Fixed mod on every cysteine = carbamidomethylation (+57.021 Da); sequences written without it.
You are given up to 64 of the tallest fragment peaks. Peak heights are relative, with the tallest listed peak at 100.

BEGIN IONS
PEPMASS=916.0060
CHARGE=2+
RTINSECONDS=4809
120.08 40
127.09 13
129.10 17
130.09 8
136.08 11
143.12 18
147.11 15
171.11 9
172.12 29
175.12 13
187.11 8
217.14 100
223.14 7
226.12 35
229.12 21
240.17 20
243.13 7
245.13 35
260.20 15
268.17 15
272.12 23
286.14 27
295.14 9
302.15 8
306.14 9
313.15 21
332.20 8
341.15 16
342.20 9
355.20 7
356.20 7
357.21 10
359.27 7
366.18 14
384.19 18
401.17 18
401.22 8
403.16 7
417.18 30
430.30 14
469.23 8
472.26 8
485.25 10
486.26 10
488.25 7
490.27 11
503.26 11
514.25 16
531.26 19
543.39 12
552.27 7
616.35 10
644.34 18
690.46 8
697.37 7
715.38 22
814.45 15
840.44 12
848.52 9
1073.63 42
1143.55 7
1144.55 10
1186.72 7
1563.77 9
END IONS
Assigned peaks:
147.11	y1 +K
260.20	y2 +L
359.27	y3 +V
430.30	y4 +A
543.39	y5 +L
690.46	y6 +F
848.52	y8 +SA
1073.63	y10 +PQ
1186.72	y11 +L
245.13	b2 +MI
302.15	b3 +G
417.18	b4 +D
129.10	y1-H2O
130.09	y1-NH3
217.14	a2
272.12	GDV internal
286.14	IGD internal
295.14	PQS-H2O internal
306.14	SAF internal
313.15	PQS internal
332.20	AFL internal
342.20	VEL internal
384.19	PQSA internal
401.17	GDVE internal
531.26	PQSAF internal
644.34	PQSAFL internal
120.08	Imm-F
Plausible peptides: {"MIGDVELPQSAFLAVLK": 0.99}
Theoretical neutral mass: 1829.9961 Da | Error: +0.7 ppm | From protein: Elongation factor 4 (lepA, P60794) | Position in protein: 581-597 | Organism: Treponema denticola | Precursor neutral mass: 1829.997 Da | Stretches of unproven order: M1-I2, V5-E6, P8-Q9, S10-A11

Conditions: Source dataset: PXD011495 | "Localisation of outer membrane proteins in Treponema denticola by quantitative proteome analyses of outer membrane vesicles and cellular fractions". The sample material stems from Treponema denticola ATCC 35405. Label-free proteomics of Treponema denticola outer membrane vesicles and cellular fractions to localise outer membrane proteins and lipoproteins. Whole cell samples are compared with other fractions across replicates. SDS-PAGE for 6 min, in-gel trypsin digestion, Orbitrap (Q Exactive) LC-MS/MS, label-free quantification with MaxQuant. Experimental condition: strain: ATCC 35405. Digestion protease: trypsin. The instrument was Q Exactive.